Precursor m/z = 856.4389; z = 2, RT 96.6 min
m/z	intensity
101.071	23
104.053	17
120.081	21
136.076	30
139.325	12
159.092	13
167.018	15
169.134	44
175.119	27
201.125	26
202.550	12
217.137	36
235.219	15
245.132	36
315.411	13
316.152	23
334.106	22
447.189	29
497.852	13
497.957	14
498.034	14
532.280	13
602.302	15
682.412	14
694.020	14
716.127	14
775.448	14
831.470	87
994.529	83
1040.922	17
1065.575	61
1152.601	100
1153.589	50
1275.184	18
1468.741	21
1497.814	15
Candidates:
  LMSDLSAYGSSIQALR (very likely, 90%)
PTMs: none | Error: +1.3 ppm | Cleavages seen: 7 of 15 | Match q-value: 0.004 | Source protein: Spectrin alpha chain, non-erythrocytic 1 (SPTAN1, Q13813) | Protein positions: 935-950 | Taxon: Homo sapiens | Observed mass: 1710.863 Da | Order taken from the database: L1-M2, S3-D4, G9-L15
Fragment annotation:
101.071 → imm(Q)
104.053 → imm(M)
136.076 → imm(Y)
175.119 → y(1)
201.125 → internal LS
217.137 → a(2)
245.132 → b(2)
316.152 → internal SDL
334.106 → internal MSD
447.189 → b(4)
831.470 → y(8)
994.529 → y(9)
1065.575 → y(10)
1152.601 → y(11)

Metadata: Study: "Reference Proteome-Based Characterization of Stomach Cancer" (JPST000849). Source organism: Homo sapiens. Recorded for this sample: strain: MKN-45; material: cells; health: stomach cancer; fraction: fraction 7. Proteolysis: trypsin. Fragmentation was carried out by HCD, with Q Exactive as the instrument.